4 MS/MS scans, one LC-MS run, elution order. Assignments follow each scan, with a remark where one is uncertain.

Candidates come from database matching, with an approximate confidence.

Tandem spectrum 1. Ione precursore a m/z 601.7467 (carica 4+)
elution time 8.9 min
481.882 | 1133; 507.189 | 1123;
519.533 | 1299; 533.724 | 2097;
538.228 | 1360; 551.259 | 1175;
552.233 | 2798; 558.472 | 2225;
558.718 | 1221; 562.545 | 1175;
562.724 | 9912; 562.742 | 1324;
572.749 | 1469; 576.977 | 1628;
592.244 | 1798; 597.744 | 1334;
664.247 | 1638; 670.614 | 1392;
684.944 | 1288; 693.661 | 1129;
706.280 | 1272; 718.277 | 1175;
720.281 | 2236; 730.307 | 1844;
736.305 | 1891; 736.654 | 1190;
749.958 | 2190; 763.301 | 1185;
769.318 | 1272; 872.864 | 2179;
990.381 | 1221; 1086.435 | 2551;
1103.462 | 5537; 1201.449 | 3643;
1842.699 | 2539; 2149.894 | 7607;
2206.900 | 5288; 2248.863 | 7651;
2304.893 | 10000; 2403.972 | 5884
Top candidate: VGPGNHGTEGSGGERHSDTDS[+79.9663]DR
How sure: 0.25
Next best: VGPGNHGT[+79.9663]EGSGGERHSDTDSDR - 0.10; VGPGNHGTEGSGGERHSDT[+79.9663]DSDR - 0.10; VGPGNHGTEGS[+79.9663]GGERHSDTDSDR - 0.10
Localization is not certain.
Precursor neutral mass: 2402.958 Da
Peak labels for the first candidate:
y21^4+	562.724
y22^4+	576.977
y21^3+	749.958
y17-98^2+	872.864
y18^2+	990.381
y17	1842.699
y21-98	2149.894
y22-98	2206.900
y22	2304.893

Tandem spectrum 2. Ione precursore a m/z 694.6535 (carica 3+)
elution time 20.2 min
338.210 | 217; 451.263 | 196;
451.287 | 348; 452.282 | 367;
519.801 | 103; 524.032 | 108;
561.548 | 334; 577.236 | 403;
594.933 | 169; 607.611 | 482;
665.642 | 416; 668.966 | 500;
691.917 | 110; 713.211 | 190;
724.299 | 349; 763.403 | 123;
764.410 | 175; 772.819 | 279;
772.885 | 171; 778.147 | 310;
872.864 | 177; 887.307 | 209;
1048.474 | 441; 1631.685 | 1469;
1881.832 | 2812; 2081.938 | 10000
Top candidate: SLHLSPQEQSASY[+79.9663]QDRR
How sure: 0.65
Next best: SLHLSPQEQSAS[+79.9663]YQDRR - 0.15; SLHLSPQEQS[+79.9663]ASYQDRR - 0.10
Localization is not certain.
Protein's organism: Homo sapiens; Precursor neutral mass: 2080.939 Da
Peak labels for the first candidate:
b4	451.263
y11^2+	724.299
b7	763.403
y12^2+	772.819
y14^2+	872.864
y13	1631.685
y15	1881.832
precursor	2081.938

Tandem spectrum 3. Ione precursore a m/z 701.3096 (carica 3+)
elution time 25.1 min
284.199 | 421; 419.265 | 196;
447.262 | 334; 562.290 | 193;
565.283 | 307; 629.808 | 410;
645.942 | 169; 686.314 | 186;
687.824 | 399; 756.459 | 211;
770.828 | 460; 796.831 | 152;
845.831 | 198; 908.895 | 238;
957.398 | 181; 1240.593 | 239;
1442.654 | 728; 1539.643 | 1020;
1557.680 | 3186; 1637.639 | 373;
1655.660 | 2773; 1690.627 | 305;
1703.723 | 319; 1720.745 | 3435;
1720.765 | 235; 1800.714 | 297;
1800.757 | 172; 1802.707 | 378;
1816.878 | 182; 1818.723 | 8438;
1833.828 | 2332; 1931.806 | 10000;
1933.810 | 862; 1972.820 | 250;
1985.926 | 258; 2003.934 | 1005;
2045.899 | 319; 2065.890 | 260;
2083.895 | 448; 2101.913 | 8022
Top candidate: GLLYDS[+79.9663]DEEDEERPARK
How sure: 0.90
Next best: n/a
Mods: phosphorylation on S6; Calculated monoisotopic mass: 2100.9001 Da; Bonds covered: 7 of 16; Protein's organism: Homo sapiens; Precursor neutral mass: 2100.907 Da
Peak labels:
b3	284.199
a4	419.265
b4	447.262
b5	562.290
y9^2+	565.283
y10^2+	629.808
y6	756.459
y12^2+	770.828
y15-18^2+	957.398
y10-18	1240.593
y12-98	1442.654
y13-98	1557.680
y13-18	1637.639
y13	1655.660
y14-98	1720.745
y14-18	1800.714
y14	1818.723
y15-98	1833.828
y15	1931.806
precursor	2101.913

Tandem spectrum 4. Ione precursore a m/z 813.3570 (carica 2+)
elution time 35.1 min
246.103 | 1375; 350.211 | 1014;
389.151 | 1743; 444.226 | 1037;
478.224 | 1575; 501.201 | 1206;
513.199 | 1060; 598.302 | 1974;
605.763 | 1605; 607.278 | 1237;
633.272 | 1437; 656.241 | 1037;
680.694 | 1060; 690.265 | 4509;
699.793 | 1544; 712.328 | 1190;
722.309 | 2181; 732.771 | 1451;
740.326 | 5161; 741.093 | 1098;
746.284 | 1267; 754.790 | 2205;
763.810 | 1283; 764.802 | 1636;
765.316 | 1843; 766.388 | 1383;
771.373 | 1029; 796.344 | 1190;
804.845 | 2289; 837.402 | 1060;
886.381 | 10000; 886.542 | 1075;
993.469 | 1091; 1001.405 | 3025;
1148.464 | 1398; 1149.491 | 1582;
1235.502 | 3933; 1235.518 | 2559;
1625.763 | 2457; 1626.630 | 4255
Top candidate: GAVYSFDPVGSY[+79.9663]QR
How sure: 0.99
Next best: n/a
Mods: phosphorylation on Y12; Calculated monoisotopic mass: 1624.6923 Da; Bonds covered: 7 of 13; Protein's organism: Homo sapiens; Precursor neutral mass: 1624.699 Da
Peak labels:
b5	478.224
y8^2+	501.201
YSFD internal	513.199
b6-18	607.278
y5	690.265
y11^2+	699.793
a7	712.328
b7-18	722.309
b7	740.326
precursor-17^2+	804.845
y7	886.381
b10	993.469
y8	1001.405
y9	1148.464
y10	1235.502

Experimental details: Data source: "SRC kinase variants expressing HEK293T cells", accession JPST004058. organism=Homo sapiens. Sample details: strain: HEK293T; material: cell lysate; extract: TiO2 phosphopeptide enrichment. The protease here was trypsin.